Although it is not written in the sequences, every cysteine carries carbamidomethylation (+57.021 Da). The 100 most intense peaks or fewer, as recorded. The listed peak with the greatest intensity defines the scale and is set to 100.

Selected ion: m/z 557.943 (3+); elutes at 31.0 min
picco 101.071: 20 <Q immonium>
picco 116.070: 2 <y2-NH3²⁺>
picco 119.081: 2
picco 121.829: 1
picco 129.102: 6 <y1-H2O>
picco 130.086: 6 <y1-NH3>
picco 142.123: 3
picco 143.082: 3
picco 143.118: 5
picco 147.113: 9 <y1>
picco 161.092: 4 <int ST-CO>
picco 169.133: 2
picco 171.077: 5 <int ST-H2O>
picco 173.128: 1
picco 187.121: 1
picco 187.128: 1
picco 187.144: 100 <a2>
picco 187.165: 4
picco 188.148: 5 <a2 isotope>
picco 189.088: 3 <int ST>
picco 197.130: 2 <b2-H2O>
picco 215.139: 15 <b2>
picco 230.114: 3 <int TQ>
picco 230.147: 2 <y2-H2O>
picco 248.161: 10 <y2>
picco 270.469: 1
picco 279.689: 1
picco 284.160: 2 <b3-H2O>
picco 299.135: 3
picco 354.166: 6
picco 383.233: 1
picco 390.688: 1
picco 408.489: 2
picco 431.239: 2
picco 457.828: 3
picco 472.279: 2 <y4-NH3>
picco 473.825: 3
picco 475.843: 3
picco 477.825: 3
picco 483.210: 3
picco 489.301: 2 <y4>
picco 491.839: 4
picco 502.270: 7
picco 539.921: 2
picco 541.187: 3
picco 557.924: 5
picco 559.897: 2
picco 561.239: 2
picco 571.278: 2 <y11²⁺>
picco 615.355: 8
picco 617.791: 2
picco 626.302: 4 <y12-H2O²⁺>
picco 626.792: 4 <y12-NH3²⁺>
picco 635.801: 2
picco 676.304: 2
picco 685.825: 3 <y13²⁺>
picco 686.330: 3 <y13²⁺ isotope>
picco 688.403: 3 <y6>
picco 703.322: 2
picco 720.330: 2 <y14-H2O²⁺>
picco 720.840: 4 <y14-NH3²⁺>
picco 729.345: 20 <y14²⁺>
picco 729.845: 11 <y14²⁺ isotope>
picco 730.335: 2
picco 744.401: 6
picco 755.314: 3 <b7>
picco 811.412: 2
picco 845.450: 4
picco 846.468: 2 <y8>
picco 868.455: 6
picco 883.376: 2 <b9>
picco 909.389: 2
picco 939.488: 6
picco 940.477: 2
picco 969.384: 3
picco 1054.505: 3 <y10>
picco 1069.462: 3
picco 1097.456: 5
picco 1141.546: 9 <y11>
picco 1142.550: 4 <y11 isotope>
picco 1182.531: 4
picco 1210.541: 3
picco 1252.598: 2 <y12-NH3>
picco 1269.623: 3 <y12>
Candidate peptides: {"TLSTQSDAGTAQQLTK, carrying a sodium ion in place of a proton (+21.982 Da) at an undetermined site": "90%"}
Observed mass: 1670.807 Da

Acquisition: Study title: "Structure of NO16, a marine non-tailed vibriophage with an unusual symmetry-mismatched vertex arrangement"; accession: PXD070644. Species listed for the study: Vibrio anguillarum and Elsinorevirus NO16. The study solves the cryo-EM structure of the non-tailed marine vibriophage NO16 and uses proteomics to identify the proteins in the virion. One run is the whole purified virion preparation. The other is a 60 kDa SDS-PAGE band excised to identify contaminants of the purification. Sample conditions: strain: NO16; material: purified virions; extract: S-Trap trypsin digestion; genome: MH730557. enzyme=trypsin. Precursors were fragmented using HCD; instrument: Orbitrap Exploris 240.